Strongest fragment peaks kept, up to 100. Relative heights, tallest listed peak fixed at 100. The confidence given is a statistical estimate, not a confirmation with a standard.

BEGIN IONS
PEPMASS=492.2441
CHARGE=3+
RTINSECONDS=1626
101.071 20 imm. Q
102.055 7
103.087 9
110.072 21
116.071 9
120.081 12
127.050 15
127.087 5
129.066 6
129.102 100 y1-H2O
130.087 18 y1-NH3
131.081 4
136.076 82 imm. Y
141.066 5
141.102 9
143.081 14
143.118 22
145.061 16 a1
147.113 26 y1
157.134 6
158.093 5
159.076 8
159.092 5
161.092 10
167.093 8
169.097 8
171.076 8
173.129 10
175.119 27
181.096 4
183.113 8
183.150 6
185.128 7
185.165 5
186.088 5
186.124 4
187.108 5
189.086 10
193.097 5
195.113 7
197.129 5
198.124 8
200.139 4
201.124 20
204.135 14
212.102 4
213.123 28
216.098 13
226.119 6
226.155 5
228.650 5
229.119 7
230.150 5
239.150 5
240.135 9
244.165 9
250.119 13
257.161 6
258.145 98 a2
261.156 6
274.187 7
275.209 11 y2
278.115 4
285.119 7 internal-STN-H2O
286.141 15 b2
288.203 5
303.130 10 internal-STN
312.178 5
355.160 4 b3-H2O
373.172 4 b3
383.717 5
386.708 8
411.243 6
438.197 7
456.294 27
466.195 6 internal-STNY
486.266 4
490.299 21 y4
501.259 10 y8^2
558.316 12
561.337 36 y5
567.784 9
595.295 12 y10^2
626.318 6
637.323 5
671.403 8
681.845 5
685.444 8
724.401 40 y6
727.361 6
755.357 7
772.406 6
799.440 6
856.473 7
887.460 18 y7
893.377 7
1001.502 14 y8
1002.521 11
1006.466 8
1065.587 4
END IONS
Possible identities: {"[Carbamidomethyl]-DISTNYYASQKK": 0.45, "D[Carbamidomethyl]ISTNYYASQKK": 0.30, "anything else": 0.25}
Observed mass: 1473.710 Da

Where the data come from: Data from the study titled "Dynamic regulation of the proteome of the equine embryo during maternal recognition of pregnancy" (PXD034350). Derived from Equus caballus. Recorded for this sample: material: embryo (conceptus). The proteins had been digested by trypsin. Acquisition details: instrument Q Exactive HF, fragmentation HCD.